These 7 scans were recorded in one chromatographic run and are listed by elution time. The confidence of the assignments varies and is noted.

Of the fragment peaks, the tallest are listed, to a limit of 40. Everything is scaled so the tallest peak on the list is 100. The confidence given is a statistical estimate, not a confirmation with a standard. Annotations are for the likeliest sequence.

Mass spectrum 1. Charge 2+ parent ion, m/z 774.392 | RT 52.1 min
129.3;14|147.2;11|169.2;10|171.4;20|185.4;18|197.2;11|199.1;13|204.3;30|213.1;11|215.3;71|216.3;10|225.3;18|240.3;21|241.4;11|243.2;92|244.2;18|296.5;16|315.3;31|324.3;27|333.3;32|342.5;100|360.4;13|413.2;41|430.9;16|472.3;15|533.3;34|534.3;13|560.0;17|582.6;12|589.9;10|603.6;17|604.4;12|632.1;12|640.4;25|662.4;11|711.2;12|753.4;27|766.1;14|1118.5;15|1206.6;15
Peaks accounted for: 147.2 -> y1+, 204.3 -> y2+, 333.3 -> y3+, 533.3 -> y5+, 1206.6 -> y10+, 243.2 -> b2+, 342.5 -> b3+, 129.3 -> y1-H2O+, 315.3 -> y3-H2O+, 225.3 -> b2-H2O+, 324.3 -> b3-H2O+, 215.3 -> a2+, 534.3 -> y5+ 13C
First choice: ELVLDNC[Carbamidomethyl]K[Carbamyl]SIEGK 85% or something unlisted 15%
Backbone bonds with an ion: 6 of 12 | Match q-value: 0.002 | Protein's organism: Mus musculus | Neutral mass: 1546.769 Da | Order taken from the database: E1-L2, L4-K8, S9-I10

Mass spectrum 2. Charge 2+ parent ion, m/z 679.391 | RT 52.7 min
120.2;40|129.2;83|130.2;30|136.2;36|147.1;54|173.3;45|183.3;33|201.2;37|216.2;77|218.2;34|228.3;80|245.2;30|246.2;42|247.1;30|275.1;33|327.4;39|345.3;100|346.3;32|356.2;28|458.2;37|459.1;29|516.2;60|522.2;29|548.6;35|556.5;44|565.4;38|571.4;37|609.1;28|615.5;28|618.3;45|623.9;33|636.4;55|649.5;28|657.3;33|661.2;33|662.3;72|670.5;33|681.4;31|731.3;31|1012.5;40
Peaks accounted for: 147.1 -> y1+, 246.2 -> y2+, 345.3 -> y3+, 571.4 -> y5+, 615.5 -> y12++, 129.2 -> b2+, 356.2 -> b4+, 228.3 -> b3+ or y2-H2O+, 458.2 -> y4+ or y9++, 670.5 -> prec-H2O++
First choice: AGVQSGTN[Deamidated]ALLVVK 50% or AGVQSGTNALLVVK selected as M+1 35% or AGVQ[Deamidated]SGTNALLVVK 10%
Protein's organism: Mus musculus | Neutral mass: 1356.767 Da

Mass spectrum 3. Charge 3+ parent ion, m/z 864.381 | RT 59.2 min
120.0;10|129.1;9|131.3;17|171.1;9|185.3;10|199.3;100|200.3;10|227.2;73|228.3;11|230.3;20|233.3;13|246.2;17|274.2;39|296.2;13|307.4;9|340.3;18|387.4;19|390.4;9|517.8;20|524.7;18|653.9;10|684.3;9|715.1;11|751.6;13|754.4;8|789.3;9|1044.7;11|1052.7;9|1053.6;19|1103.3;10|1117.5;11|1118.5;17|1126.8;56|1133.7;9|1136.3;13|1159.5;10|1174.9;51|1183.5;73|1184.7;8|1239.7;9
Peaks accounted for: nothing assigned
First choice: unidentified
Neutral mass: 2590.121 Da

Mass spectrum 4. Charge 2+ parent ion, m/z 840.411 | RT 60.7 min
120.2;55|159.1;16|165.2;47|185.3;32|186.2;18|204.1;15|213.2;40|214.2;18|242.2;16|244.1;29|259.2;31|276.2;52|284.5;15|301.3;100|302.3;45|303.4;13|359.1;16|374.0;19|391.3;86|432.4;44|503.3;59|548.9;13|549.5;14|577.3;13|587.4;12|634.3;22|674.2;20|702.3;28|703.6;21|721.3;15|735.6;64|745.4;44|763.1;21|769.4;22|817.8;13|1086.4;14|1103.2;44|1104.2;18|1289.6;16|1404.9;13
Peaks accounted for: 432.4 -> y4+, 503.3 -> y5+, 674.2 -> y6+, 745.4 -> y7+, 1289.6 -> y12+, 1404.9 -> y13+, 276.2 -> b2+, 391.3 -> b3+, 577.3 -> b4+, 634.3 -> b5+, 721.3 -> b6+, 259.2 -> b2-NH3+, 374.0 -> b3-NH3+, 159.1 -> immonium W
First choice: FQDWGSVDAK[Carbamyl]AGSLR 90%
Backbone bonds with an ion: 9 of 14 | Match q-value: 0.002 | Protein's organism: Mus musculus | Neutral mass: 1678.807 Da | Order taken from the database: F1-Q2, V7-D8, G12-R15

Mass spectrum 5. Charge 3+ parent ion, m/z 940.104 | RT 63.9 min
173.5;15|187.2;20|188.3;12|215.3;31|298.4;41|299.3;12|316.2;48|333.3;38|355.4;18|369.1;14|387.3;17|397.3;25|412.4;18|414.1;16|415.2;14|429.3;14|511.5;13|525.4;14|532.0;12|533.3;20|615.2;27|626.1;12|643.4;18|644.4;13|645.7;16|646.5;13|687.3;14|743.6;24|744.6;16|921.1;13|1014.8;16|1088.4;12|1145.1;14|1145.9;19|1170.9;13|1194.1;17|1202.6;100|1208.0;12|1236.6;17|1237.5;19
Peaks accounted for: 333.3 -> y2+, 533.3 -> y4+, 687.3 -> y13++, 1145.9 -> y21++, 1202.6 -> y22++, 215.3 -> b2+, 316.2 -> b3+, 643.4 -> b6+, 298.4 -> b3-H2O+, 397.3 -> b4-H2O+, 187.2 -> a2+, 387.3 -> a4+, 615.2 -> y17+++ or y11++, 1088.4 -> b10-NH3+ or y20++
First choice: VDTVNNM[Oxidation]ADELIN[Deamidated]SGHSDAATIAEWK 30% or VDTVNN[Deamidated]M[Oxidation]ADELINSGHSDAATIAEWK 15% or VDTVN[Deamidated]NM[Oxidation]ADELINSGHSDAATIAEWK 10% or VDTVNNM[Oxidation]ADELINSGHSDAATIAEWK selected as M+1 5% or something unlisted 40%
Neutral mass: 2817.290 Da

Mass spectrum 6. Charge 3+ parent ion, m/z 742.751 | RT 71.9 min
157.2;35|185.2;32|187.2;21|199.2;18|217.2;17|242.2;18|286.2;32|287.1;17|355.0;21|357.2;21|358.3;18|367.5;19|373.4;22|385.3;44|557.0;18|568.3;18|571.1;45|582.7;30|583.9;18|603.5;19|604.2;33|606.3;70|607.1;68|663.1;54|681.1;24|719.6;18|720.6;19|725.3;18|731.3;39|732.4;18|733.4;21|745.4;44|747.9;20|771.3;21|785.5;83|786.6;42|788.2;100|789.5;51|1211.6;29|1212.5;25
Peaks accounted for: nothing assigned
First choice: unassigned
Neutral mass: 2225.231 Da

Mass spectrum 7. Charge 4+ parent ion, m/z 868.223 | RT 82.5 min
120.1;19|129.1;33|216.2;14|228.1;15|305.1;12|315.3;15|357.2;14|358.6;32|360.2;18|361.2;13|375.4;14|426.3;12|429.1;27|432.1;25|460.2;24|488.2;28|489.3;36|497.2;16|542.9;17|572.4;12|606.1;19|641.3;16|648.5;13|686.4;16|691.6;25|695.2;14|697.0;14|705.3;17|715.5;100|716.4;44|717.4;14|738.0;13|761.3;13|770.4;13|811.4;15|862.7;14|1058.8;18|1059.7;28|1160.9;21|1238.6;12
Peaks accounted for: 489.3 -> y5+, 715.5 -> y7+, 358.6 -> y7++, 862.7 -> y8+, 738.0 -> y14++, 572.4 -> b5+, 686.4 -> b6+, 705.3 -> b14++, 129.1 -> y1-H2O+, 432.1 -> y8++ or y4+, 120.1 -> immonium F, 716.4 -> y7+ 13C
First choice: IKQDSNLIGPEGGVLSSTVVSQVQAVFPEGALTK selected as M+1 85% or something unlisted 15%
Backbone bonds with an ion: 7 of 33 | Protein's organism: Mus musculus | Neutral mass: 3468.863 Da (M+1 peak) | Order taken from the database: I1-S5, L7-V14, L15-V20, S21-V26, P28-E29, G30-K34

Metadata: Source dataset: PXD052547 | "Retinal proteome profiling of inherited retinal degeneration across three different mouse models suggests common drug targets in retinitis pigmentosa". In terms of species, the sample is from Mus musculus. The study profiles the retinal proteome of three inherited retinal degeneration mouse models (rd10, RhoP23H/WT and Rpe65 knockout) against age- and sex-matched wild-type mice to find shared disease pathways and drug targets in retinitis pigmentosa. Cohorts were raised at two institutions and measured in three facilities with data-dependent or data-independent acquisition. The runs here are P23H heterozygous retinas from one data-dependent acquisition cohort. Sample details: material: retina; genotype: RhoP23H/WT heterozygous; health: retinitis pigmentosa model (autosomal dominant). The digestion used trypsin. Note that the data were acquired on Orbitrap Fusion Lumos with HCD fragmentation. Expect fragment mass errors of up to 0.5 m/z.